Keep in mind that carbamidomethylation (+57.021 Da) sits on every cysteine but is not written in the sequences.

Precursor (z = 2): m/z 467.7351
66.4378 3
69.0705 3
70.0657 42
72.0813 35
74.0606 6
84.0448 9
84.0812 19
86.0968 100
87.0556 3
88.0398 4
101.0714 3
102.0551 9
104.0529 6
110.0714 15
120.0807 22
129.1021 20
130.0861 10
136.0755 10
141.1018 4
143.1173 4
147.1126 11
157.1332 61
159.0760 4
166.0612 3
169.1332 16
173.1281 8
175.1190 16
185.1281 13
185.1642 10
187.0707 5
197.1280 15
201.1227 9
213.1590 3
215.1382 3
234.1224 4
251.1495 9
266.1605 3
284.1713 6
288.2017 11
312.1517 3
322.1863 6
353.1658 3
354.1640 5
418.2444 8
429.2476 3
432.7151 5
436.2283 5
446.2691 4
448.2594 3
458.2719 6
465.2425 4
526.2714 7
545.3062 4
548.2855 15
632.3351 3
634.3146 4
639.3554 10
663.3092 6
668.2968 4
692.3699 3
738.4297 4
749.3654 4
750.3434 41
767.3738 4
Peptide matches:
1. AISDMELR (confidence 98%)
Formula: C38H67N11O14S; Precursor mass error: -3.5 ppm; Share of listed intensity explained: 41%; Organism: Mus musculus; Neutral mass: 933.456 Da; Order not fixed by the main ion series: A1-I2, M5-E6
Fragment assignments: y1 (175.12), y2 (288.20), y4 (548.29), y5 (663.31), y6 (750.34), b2 (185.13), a2 (157.13), immonium E-H2O (84.04), immonium L/I (86.10), immonium D (88.04), immonium E (102.06), immonium M (104.05)

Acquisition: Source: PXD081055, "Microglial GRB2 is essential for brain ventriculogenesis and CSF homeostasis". The sample material stems from Mus musculus. Recorded for this sample: material: whole brain; genotype: microglia-specific Grb2 knockout (Cx3cr1-Cre Grb2 fl/fl); health: hydrocephalus. The protein sample was treated with trypsin for digestion. Acquisition: HCD on Q Exactive Plus.